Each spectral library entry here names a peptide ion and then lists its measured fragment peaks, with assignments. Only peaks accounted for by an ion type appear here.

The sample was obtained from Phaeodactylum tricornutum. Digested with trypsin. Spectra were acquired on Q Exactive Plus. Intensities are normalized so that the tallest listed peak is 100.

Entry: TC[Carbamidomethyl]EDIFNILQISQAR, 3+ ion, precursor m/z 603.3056
158.092	5 (y1-NH3)
173.128	5 (internal-IS-CO)
175.118	25 (y1)
183.112	3 (internal-IS-H2O)
200.139	5 (internal-NI-CO)
201.122	7 (internal-IS)
214.155	5 (internal-LQ-CO)
216.097	7 (internal-SQ)
228.134	3 (internal-NI)
229.130	3 (y2-NH3)
242.149	14 (internal-LQ)
246.156	8 (y2)
262.084	17 (b2)
262.117	17 (internal-FN)
290.080	3 (internal-C[Carbamidomethyl]E)
342.692	8 (y6-H2O++)
374.213	11 (y3)
375.202	6 (internal-IFN)
391.127	6 (b3)
405.107	9 (internal-C[Carbamidomethyl]ED)
444.216	4 (y4-NH3)
461.245	54 (y4)
488.144	5 (b4-H2O)
506.155	24 (b4)
557.301	5 (y5-NH3)
574.329	62 (y5)
591.242	10 (a5)
601.227	11 (b5-H2O)
619.234	23 (b5)
684.378	9 (y6-H2O)
685.359	22 (y6-NH3)
702.387	100 (y6)
748.296	3 (b6-H2O)
766.303	11 (b6)
815.469	50 (y7)
862.340	8 (b7-H2O)
863.328	13 (b7-NH3)
880.348	20 (b7)
928.551	5 (y8)
976.408	3 (b8-NH3)
993.427	11 (b8)
1042.601	3 (y9)
Posterior probability: 99%

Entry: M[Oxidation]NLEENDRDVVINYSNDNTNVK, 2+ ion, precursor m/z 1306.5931
198.086	13 (b2-CH4SO)
216.096	22 (internal-NT)
246.179	25 (y2)
262.084	28 (b2)
343.195	19 (y3-NH3)
360.222	50 (y3)
375.167	29 (b3)
461.269	44 (y4)
504.209	12 (b4)
558.286	15 (y5-NH3)
575.311	98 (y5)
690.339	26 (y6)
804.380	25 (y7)
875.934	24 (y15++)
891.413	54 (y8)
1037.446	13 (y9-NH3)
1054.473	36 (y9)
1054.989	13 (y18++)
1069.450	33 (b9-CH4SO)
1133.454	27 (b9)
1151.495	23 (y10-NH3)
1168.516	100 (y10)
1232.514	27 (b10)
1233.535	24 (b21++)
1281.598	49 (y11)
1298.087	55 (precursor-NH3++)
1331.583	54 (b11)
1380.668	93 (y12)
1444.665	64 (b12)
1479.732	16 (y13)
1494.709	37 (b13-CH4SO)
1558.706	30 (b13)
1657.771	31 (b14-CH4SO)
1693.775	12 (a14)
1721.774	29 (b14)
1744.806	15 (b15-CH4SO)
1750.856	23 (y15)
1858.851	14 (b16-CH4SO)
1973.878	46 (b17-CH4SO)
2037.879	22 (b17)
Posterior probability: 99%

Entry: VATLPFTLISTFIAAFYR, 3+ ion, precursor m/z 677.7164
143.118	21 (a2)
158.092	7 (y1-NH3)
171.113	29 (b2)
175.119	30 (y1)
185.128	7 (internal-IA)
187.144	14 (internal-TL-CO)
211.146	5 (internal-LP)
215.138	7 (internal-TL)
217.133	15 (internal-PF-CO)
221.128	4 (internal-FT-CO)
245.127	20 (internal-PF)
249.124	5 (internal-FT)
254.149	35 (b3-H2O)
272.160	28 (b3)
321.155	16 (y2-NH3)
328.163	31 (internal-PFT-H2O)
338.182	12 (y2)
346.175	23 (internal-PFT)
367.232	18 (b4-H2O)
459.259	21 (internal-TLPF)
468.223	6 (y3-NH3)
485.249	19 (y3)
556.287	49 (y4)
572.343	13 (internal-PFTLI)
627.322	100 (y5)
712.400	16 (b7-H2O)
740.408	65 (y6)
825.482	22 (b8-H2O)
887.472	36 (y7)
988.523	12 (y8)
1057.542	8 (y9-H2O)
1075.556	49 (y9)
1188.641	18 (y10)
1301.724	5 (y11)
Posterior probability: 99%

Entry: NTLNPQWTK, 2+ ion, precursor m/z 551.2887
84.045	21 (Imm-Q-NH3)
84.081	20 (Imm-K-NH3)
86.097	100 (Imm-L/I)
87.056	16 (a1)
101.071	11 (Imm-Q)
129.102	33 (y1-H2O)
130.086	12 (y1-NH3)
147.112	24 (y1)
159.091	9 (Imm-W)
187.143	13 (internal-TL-CO)
188.102	39 (a2)
197.128	7 (internal-TL-H2O)
198.087	18 (b2-H2O)
199.071	8 (b2-NH3)
215.139	5 (internal-TL)
216.097	36 (b2)
226.118	36 (internal-PQ)
228.134	7 (internal-LN)
248.160	11 (y2)
311.170	13 (b3-H2O)
329.180	7 (b3)
340.161	8 (internal-NPQ)
412.196	13 (internal-PQW)
434.238	25 (y3)
513.242	6 (internal-PQWT)
545.273	5 (y4-NH3)
641.342	4 (y5-H2O)
659.349	52 (y5)
773.390	19 (y6)
886.475	12 (y7)
Posterior probability: 99%

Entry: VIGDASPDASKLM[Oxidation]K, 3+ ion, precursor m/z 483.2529
129.102	34 (y1-H2O)
130.086	10 (y1-NH3)
147.113	15 (y1)
185.165	100 (a2)
213.159	15 (b2)
244.092	28 (internal-GDA)
284.122	5 (internal-PDA)
286.139	5 (internal-IGD)
294.148	7 (y2)
331.124	11 (internal-GDAS)
371.155	6 (internal-DASP)
407.232	5 (y3)
421.242	14 (y8-CH4SO++)
444.238	5 (y8-H2O++)
453.241	41 (y8++)
464.759	3 (y9-CH4SO++)
496.758	11 (y9++)
499.249	9 (internal-PDASK)
535.325	3 (y4)
558.361	4 (y5-CH4SO)
612.332	7 (internal-PDASKL)
618.300	4 (y12++)
622.358	7 (y5)
629.402	7 (y6-CH4SO)
693.396	13 (y6)
744.424	7 (y7-CH4SO)
808.420	10 (y7)
841.476	27 (y8-CH4SO)
905.475	33 (y8)
992.507	4 (y9)
Posterior probability: 99%